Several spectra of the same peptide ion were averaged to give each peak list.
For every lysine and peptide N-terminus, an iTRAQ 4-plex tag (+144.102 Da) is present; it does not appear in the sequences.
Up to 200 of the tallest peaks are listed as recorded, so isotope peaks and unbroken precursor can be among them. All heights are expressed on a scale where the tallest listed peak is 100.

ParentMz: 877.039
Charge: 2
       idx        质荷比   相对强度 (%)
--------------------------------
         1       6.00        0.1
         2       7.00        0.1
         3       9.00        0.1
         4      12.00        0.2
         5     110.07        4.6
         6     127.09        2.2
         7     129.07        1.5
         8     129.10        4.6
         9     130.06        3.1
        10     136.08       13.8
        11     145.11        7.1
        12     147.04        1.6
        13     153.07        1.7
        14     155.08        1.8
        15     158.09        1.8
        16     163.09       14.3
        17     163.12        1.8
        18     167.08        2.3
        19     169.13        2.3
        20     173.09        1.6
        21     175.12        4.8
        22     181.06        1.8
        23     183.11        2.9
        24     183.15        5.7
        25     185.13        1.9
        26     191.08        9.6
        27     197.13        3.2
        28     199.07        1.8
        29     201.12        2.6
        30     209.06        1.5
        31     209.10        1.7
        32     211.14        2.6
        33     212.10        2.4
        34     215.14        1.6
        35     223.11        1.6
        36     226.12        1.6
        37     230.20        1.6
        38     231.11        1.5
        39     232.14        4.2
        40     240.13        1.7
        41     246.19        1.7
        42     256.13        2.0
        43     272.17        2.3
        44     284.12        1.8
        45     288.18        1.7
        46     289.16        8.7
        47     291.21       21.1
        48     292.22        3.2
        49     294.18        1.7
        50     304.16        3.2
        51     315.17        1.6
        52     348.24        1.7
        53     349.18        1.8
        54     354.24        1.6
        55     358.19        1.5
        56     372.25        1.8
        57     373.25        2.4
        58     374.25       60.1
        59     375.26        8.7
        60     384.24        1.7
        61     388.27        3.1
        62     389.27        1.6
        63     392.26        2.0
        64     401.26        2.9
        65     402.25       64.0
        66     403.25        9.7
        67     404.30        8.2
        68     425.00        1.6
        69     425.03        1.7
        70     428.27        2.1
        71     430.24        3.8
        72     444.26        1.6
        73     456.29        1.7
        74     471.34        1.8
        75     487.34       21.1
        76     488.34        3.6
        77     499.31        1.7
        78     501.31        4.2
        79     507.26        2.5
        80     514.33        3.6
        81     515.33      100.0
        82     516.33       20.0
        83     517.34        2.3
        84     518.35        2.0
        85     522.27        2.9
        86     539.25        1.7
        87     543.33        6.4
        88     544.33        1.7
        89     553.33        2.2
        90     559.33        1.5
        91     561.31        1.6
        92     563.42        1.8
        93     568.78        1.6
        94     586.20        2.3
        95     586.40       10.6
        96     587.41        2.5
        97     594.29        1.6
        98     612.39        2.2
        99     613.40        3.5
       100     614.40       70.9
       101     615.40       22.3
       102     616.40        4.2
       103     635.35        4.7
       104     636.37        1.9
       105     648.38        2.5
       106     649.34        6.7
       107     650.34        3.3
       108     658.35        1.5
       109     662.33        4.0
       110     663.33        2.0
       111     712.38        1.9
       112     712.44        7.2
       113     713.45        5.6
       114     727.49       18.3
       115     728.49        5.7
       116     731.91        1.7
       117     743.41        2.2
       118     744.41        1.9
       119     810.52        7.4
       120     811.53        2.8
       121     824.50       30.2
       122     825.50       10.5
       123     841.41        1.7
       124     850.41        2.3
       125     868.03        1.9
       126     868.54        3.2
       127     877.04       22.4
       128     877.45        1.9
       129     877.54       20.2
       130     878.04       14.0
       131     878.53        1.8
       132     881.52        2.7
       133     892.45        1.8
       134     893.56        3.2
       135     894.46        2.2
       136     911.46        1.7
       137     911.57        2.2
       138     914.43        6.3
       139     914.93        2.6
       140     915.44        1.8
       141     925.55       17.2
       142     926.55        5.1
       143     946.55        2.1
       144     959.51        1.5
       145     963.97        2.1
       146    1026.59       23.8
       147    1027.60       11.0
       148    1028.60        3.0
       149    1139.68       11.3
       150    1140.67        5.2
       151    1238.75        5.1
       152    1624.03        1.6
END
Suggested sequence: SGLLVLTTPLASLAPR
How sure: very high, 99%
Modifications: only the fixed ones | Calculated monoisotopic mass: 1752.0631 Da | Backbone bonds with an ion: 12 of 15
Ions assigned:
  515.33 b4
  614.40 b5
  402.25 b3
  374.25 a3
  824.50 y8
  877.04 precursor++
  615.40 b5 isotope
  487.34 a4
  877.54 precursor++ isotope
  516.33 b4 isotope
  727.49 b6
  925.55 y9
  878.04 precursor++ 2nd isotope
  586.40 a5
  825.50 y8 isotope
  403.25 b3 isotope
  375.26 a3 isotope
  289.16 b2
  810.52 b7-H2O
  145.11 whole tag
  543.33 y5
  183.15 PL-CO internal
  728.49 b6 isotope
  1238.75 y12
  926.55 y9 isotope
  175.12 y1
  232.14 b1
  616.40 b5 2nd isotope
  488.34 a4 isotope
  197.13 LT-H2O internal
  868.54 precursor-H2O++ isotope
  183.11 SL-H2O internal
  811.53 b7-H2O isotope
  211.14 PL internal
  201.12 SL internal
  587.41 a5 isotope
  272.17 y2
  517.34 b4 2nd isotope
  553.33 PLASLA internal
  911.57 b8-H2O
  185.13 LA internal
  868.03 precursor-H2O++
  158.09 y1-NH3
  878.53 precursor++ 3rd isotope
  456.29 y4
  544.33 y5 isotope
  384.24 b3-H2O
  215.14 LT internal

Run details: This sample is of Plasmodium falciparum origin. Fragmentation: HCD.